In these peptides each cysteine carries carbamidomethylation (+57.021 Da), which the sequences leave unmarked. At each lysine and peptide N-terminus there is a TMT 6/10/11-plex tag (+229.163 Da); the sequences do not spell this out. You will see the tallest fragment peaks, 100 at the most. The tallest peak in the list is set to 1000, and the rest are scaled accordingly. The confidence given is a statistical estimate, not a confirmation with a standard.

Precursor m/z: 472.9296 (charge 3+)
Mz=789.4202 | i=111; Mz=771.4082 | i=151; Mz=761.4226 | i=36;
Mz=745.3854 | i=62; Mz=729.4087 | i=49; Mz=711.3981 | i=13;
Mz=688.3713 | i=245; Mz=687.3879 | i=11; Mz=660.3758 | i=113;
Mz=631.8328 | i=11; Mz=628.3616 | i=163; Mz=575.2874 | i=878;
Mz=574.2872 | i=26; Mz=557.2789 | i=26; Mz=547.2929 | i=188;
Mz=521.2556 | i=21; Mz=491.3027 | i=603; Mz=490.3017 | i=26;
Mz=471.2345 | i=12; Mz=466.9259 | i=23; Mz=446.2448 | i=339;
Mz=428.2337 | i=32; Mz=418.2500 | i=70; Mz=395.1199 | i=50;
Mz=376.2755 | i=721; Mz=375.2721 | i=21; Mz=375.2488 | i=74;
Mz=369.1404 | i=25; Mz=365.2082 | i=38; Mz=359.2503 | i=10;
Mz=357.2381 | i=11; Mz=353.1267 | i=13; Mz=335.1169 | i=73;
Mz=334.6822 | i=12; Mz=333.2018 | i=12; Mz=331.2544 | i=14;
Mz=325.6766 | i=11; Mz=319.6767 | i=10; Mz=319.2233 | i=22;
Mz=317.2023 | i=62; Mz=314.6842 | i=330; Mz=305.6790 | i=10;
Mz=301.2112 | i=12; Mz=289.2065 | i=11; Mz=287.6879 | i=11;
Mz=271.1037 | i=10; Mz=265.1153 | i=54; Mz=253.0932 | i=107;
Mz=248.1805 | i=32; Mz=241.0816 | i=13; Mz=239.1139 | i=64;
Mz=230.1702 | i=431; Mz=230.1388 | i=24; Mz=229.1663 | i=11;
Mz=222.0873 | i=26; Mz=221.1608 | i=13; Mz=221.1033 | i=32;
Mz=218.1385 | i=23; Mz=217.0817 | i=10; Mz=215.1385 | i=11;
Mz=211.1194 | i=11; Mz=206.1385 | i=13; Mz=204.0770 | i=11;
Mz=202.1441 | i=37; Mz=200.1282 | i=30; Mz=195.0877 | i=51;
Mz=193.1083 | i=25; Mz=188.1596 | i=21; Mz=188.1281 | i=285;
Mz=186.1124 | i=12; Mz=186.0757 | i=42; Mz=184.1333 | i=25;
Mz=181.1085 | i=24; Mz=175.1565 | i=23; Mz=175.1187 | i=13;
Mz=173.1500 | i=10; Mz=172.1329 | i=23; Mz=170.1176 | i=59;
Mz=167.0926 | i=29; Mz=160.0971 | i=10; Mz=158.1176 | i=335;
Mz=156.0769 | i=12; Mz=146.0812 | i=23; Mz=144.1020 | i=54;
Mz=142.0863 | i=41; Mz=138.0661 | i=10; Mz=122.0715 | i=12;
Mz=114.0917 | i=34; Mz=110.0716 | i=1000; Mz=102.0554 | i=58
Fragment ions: immonium E = 102.06, immonium H = 110.07, TH-28 internal = 211.12, IT internal = 215.14, TH-18 internal = 221.10, whole tag = 230.17, TH internal = 239.11, HD internal = 253.09, a1 = 289.21, y3-18^2 = 305.68, y3^2 = 314.68, b1 = 317.20, y1-17 = 359.25, y4^2 = 365.21, y1 = 376.28, a2 = 418.25, b2-18 = 428.23, b2 = 446.24, precursor-18^3 = 466.93, y2 = 491.30, b7^2 = 521.26, a3 = 547.29, b3-18 = 557.28, b3 = 575.29, y3 = 628.36, a4 = 660.38, b4 = 688.37, y4-18 = 711.40, y4 = 729.41, a5 = 761.42, b5-18 = 771.41, b5 = 789.42
Shortlist:
#1 SEEITHDK, 99%
Molecular formula: C55[13C]8H103N13[15N]2O21 | Monoisotopic mass: 1415.7662 Da | Precursor error: +0.5 ppm | Backbone bonds with an ion: 7 of 7 | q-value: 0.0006 | Source protein: E3 ubiquitin-protein ligase UBR1 (Ubr1, O70481) | Protein positions: 1010-1017 | Observed mass: 1415.767 Da | Order not fixed by the main ion series: none

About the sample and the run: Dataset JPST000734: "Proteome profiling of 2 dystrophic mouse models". The sample was taken from Mus musculus. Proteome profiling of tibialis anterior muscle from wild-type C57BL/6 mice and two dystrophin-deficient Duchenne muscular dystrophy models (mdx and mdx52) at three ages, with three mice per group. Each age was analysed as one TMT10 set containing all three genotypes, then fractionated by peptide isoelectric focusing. Sample details: strain: C57BL/6 background; material: tibialis anterior muscle; health: mixed: healthy and Duchenne muscular dystrophy models; multiplexed genotypes: wild type, mdx, mdx52 (3 mice each); fraction: IEF fraction 53. The digestion used trypsin. The spectra come from Q Exactive, and fragmentation was by HCD.